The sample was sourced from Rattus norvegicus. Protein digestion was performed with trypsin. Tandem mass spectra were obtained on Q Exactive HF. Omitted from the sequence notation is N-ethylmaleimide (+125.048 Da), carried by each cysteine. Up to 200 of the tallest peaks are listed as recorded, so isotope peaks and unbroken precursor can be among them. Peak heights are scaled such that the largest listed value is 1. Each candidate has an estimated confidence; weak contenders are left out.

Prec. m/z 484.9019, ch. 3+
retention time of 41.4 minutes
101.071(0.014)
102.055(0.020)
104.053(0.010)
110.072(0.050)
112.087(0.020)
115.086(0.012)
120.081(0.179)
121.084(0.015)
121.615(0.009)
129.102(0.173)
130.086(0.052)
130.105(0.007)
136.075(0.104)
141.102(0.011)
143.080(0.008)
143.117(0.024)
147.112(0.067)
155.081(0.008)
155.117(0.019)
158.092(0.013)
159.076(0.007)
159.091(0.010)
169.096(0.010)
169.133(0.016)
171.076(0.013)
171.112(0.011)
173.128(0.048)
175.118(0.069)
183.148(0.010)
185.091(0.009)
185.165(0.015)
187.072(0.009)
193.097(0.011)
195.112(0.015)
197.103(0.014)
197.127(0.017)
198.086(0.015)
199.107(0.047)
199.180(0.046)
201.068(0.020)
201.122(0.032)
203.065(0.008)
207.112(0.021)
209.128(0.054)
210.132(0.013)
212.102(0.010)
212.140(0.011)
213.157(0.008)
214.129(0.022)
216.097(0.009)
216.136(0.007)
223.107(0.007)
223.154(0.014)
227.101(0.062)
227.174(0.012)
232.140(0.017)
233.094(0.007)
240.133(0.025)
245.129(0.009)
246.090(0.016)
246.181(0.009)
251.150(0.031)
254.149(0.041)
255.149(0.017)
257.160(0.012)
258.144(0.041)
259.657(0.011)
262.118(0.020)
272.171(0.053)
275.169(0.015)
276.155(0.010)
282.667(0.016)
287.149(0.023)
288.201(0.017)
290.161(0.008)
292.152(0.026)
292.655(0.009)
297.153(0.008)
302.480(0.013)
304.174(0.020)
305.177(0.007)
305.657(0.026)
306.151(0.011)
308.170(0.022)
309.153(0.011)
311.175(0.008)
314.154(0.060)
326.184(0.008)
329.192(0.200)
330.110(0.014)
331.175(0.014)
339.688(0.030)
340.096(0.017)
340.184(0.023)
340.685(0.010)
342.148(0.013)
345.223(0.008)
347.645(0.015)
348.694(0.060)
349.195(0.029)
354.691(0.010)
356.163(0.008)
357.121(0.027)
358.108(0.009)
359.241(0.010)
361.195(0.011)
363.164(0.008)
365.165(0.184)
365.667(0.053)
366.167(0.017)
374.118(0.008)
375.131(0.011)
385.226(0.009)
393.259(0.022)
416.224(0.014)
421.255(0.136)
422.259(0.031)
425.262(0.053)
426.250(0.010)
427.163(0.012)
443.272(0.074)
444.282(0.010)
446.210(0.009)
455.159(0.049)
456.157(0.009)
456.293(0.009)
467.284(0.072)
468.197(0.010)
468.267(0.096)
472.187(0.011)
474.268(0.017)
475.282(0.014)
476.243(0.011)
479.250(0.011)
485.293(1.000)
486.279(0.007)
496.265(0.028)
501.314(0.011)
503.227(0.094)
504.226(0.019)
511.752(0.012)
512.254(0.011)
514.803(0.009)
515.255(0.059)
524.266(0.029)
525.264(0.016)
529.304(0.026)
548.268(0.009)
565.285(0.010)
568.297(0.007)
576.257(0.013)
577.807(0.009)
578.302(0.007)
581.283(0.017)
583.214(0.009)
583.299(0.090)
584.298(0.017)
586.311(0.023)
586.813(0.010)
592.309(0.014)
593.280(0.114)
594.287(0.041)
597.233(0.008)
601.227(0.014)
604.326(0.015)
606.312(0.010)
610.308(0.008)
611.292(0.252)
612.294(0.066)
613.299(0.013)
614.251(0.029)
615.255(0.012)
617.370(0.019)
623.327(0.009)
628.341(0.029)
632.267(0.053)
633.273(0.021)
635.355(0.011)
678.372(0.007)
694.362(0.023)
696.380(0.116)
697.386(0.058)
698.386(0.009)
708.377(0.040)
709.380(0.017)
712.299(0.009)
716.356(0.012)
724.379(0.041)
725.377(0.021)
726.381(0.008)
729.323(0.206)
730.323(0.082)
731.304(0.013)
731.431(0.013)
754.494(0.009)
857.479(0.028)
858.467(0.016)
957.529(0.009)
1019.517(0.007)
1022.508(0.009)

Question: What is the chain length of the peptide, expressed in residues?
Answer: The peptide has 11 residues.

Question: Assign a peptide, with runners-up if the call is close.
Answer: FRGYSIPECQK (almost certain, 99%)

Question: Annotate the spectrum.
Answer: 101.071: Q immonium; 102.055: E immonium; 112.087: R-NH3 immonium; 120.081: F immonium; 121.084: F immonium M+1; 129.102: y1-H2O; 130.086: y1-NH3; 130.105: y1-H2O M+1; 136.075: Y immonium; 147.112: y1; 257.160: y2-H2O; 258.144: y2-NH3; 275.169: y2; 287.149: b2-NH3; 304.174: b2; 305.177: b2 M+1; 306.151: b5²⁺; 340.184: internal IPE; 356.163: y5-H2O²⁺; 361.195: b3; 365.165: y5²⁺; 365.667: y5²⁺ M+1; 366.167: y5²⁺ M+2; 455.159: internal PEC; 496.265: a4; 503.227: y3; 504.226: y3 M+1; 524.266: b4; 583.214: internal PECQ; 583.299: a5; 584.298: a5 M+1; 593.280: b5-H2O; 594.287: b5-H2O M+1; 611.292: b5; 612.294: b5 M+1; 613.299: b5 M+2; 614.251: y4-H2O; 615.255: y4-H2O M+1; 632.267: y4; 633.273: y4 M+1; 696.380: a6; 697.386: a6 M+1; 698.386: a6 M+2; 712.299: y5-NH3; 724.379: b6; 725.377: b6 M+1; 726.381: b6 M+2; 729.323: y5; 730.323: y5 M+1

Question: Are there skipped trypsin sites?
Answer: The chain stayed uncut after R2, which makes 1.

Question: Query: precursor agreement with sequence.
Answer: The m/z should be 484.9029 in theory, so the error is -2.0 ppm.